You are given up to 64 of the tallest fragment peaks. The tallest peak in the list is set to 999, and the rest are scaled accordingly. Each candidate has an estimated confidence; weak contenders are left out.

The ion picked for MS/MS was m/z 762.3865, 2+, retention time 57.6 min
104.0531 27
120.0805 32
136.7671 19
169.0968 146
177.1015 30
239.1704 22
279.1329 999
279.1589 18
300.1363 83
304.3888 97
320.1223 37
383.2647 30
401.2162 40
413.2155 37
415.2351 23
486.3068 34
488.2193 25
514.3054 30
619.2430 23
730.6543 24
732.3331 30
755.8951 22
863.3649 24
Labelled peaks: y2 279.1329; b3 320.1223; b5 488.2193; b6 619.2430; b7 732.3331; b8 863.3649; a2 177.1015; int. PA 169.0968; int. PAM 300.1363; int. VLGL 383.2647; int. MVLG 401.2162; int. PAMI 413.2155; M immonium 104.0531; F immonium 120.0805
Sequence: GFDPAMIMVLGLPY, 85%
PTMs: none | Theoretical neutral mass: 1522.7564 Da | Error: +1.3 ppm | Share of listed intensity explained: 84% | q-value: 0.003 | Protein match: Uncharacterized protein (PCOR1329_LOCUS34936, A0ABN9T368) | Neutral mass: 1522.758 Da

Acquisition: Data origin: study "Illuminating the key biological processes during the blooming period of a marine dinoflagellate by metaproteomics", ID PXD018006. This sample is of Prorocentrum donghaiense origin. The sample: material: cells (field phytoplankton); setting: coastal sea, dinoflagellate bloom area; extract: tryptic peptides, high-pH reversed-phase fraction. Protease used: trypsin. Fragmentation by HCD; spectra measured on Q Exactive HF.